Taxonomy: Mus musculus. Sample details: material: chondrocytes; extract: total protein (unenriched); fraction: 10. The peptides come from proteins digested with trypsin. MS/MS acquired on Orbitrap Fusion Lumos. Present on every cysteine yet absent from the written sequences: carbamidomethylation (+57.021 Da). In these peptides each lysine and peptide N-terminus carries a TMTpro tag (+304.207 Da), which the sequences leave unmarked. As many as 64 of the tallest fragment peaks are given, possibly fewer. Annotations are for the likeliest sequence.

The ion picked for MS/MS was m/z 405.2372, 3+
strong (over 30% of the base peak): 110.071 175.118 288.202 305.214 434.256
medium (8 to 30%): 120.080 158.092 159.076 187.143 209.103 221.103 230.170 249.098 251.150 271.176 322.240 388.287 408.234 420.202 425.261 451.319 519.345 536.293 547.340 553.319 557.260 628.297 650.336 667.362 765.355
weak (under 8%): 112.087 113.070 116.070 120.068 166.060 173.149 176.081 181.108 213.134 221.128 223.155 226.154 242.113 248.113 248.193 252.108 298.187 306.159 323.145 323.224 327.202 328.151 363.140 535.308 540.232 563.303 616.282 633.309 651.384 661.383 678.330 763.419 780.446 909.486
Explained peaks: 175.118 [y1 +R], 288.202 [y2 +L], 425.261 [y3 +H], 213.134 [y3(2+)], 553.319 [y4 +Q], 667.362 [y5 +N], 780.446 [y6 +L], 434.256 [b1 +E], 547.340 [b2 +L], 661.383 [b3 +N], 158.092 [y1-17], 271.176 [y2-17], 408.234 [y3-17], 535.308 [y4-18], 536.293 [y4-17], 650.336 [y5-17], 763.419 [y6-17], 519.345 [a2], 223.155 [int HL-28], 251.150 [int HL], 110.071 [Imm-H], 112.087 [Imm-R-17], 305.214 [intact tag]
Candidate: ELNQHLR (very likely) / EINQHIR (long shot)
Chemical formula: C46[13C]7H89N15[15N]2O15; Theoretical neutral mass: 1212.6900 Da; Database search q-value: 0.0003; Residues whose order the peaks leave open: none